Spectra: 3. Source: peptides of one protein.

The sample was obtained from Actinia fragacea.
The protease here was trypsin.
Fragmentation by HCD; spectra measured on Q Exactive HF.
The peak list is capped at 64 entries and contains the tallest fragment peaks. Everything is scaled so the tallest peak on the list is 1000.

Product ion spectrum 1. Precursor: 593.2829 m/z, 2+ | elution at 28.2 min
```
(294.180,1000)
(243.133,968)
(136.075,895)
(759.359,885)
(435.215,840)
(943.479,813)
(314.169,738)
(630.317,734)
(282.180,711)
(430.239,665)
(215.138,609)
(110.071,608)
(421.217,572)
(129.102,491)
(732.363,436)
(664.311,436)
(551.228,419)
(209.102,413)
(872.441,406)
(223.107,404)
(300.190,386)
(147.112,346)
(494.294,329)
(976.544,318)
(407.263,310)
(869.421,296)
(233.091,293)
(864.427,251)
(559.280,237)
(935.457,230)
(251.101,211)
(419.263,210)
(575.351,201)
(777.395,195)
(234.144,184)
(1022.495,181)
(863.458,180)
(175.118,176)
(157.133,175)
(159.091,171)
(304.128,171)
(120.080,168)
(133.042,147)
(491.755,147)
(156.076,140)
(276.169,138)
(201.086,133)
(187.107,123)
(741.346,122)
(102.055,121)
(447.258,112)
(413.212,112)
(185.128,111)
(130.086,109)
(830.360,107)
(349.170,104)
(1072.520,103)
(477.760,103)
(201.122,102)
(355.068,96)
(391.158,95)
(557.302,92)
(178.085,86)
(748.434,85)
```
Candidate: YSASIISDDSK
Confidence: 99%
Peak identities:
- y1+, 147.11
- y2+, 234.14
- y3+, 349.17
- y5+, 551.23
- y6+, 664.31
- y7+, 777.40
- y8+, 864.43
- y9+, 935.46
- y10+, 1022.50
- b2+, 251.10
- y1-H2O+, 129.10
- y1-NH3+, 130.09
- b2-H2O+, 233.09
- b3-H2O+, 304.13
- b4-H2O+, 391.16
- a2+, 223.11
- Imm-Y, 136.08

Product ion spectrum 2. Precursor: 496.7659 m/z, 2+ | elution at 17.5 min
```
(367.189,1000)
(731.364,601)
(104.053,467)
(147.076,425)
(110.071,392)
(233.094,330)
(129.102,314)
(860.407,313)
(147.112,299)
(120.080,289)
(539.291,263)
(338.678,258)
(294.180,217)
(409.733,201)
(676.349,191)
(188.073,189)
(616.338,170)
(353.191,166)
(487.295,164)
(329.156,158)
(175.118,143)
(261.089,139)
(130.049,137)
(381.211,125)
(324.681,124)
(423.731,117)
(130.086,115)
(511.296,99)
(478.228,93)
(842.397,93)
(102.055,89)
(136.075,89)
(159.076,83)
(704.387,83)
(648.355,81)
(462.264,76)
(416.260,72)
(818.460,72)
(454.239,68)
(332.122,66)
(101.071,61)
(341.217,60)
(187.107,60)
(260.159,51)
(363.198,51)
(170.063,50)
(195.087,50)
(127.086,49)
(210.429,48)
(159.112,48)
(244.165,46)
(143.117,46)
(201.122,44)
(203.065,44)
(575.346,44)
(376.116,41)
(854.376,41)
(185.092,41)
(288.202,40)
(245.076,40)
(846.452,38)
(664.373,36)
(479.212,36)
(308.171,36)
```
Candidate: GRDPLHGIQ
Confidence: 95%
Peak identities:
- y1+, 147.08
- y2+, 260.16
- y4+, 454.24
- y6+, 664.37
- b3+, 329.16
- b5+, 539.29
- b6+, 676.35
- b6++, 338.68
- b7++, 367.19
- b8+, 846.45
- b8++, 423.73
- y1-NH3+, 130.05
- a5+, 511.30
- a6+, 648.36
- a8+, 818.46
- int. LHG, 308.17
- Imm-Q, 101.07
- Imm-H, 110.07

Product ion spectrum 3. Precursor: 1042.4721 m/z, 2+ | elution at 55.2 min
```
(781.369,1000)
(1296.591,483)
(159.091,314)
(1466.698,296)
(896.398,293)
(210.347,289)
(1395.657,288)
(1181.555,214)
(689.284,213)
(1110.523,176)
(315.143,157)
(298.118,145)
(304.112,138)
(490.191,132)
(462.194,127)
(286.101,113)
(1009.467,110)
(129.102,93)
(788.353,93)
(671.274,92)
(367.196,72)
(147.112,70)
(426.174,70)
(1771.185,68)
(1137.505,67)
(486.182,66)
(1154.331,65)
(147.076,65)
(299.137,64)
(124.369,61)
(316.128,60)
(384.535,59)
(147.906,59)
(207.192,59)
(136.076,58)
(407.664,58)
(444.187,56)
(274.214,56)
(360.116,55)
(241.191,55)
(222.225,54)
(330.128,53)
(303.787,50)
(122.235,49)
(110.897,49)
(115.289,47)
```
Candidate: SSEWQAVDATIDPTSEGYK
Confidence: 99%
Peak identities:
- y1+, 147.11
- y3+, 367.20
- y7+, 781.37
- y8+, 896.40
- y10+, 1110.52
- y11+, 1181.56
- y12+, 1296.59
- y13+, 1395.66
- y14+, 1466.70
- b3+, 304.11
- b4+, 490.19
- b6+, 689.28
- b7+, 788.35
- y1-H2O+, 129.10
- b3-H2O+, 286.10
- b6-H2O+, 671.27
- a2+, 147.08
- a4+, 462.19
- int. EW-H2O, 298.12
- int. WQ, 315.14
- int. EW, 316.13
- int. EWQ-H2O, 426.17
- int. EWQ, 444.19
- Imm-Y, 136.08
- Imm-W, 159.09

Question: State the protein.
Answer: Uncharacterized protein LOC116296656 (LOC116296656, A0A6P8I6C6, Actinia tenebrosa).

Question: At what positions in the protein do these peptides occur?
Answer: SSEWQAVDATIDPTSEGYK (24-42), YSASIISDDSK (61-71), GRDPLHGIQ (82-90).

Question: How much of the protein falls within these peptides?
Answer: The protein has 115 residues and they cover 39 of them (34%).